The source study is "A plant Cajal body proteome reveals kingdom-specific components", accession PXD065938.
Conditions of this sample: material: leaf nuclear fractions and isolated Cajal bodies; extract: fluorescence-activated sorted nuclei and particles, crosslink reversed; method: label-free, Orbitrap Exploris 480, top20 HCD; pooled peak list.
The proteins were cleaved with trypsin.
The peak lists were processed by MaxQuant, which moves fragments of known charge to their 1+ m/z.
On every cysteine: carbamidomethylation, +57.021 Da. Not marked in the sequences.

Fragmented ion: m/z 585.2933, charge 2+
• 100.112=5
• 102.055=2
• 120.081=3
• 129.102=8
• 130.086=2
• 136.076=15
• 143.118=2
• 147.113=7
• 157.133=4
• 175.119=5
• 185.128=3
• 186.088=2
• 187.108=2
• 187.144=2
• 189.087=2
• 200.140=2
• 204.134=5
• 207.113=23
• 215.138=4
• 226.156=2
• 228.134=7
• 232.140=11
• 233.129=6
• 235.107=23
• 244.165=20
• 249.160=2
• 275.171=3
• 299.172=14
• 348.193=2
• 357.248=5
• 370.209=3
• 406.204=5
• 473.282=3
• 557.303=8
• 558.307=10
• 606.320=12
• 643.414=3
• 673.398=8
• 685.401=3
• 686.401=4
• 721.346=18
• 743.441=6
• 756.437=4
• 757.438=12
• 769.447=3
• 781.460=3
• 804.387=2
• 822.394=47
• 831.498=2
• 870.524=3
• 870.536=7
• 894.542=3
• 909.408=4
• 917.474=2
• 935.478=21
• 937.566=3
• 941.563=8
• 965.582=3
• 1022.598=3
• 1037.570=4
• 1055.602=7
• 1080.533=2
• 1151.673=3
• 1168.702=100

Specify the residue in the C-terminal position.
Arginine (R)

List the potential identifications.
AYITDSLSSGR
ID confidence: secure, 99%

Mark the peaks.
immonium Y at 136.076, y1 at 175.119, a2 at 207.113, y2 at 232.140, b2 at 235.107, b3 at 348.193, y4 at 406.204, y6 at 606.320, y7 at 721.346, y8-H2O at 804.387, y8 at 822.394, y9-H2O at 917.474, y9 at 935.478, y10-H2O at 1080.533

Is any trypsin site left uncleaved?
No missed cleavages.

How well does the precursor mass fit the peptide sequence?
The computed m/z is 585.2935; the error is therefore -0.3 ppm.

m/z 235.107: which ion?
Peak at m/z 235.107, assigned b2: the first 2 residues (AY), charge 1+.

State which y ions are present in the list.
y1, y2, y4, y6, y7, y8 and y9.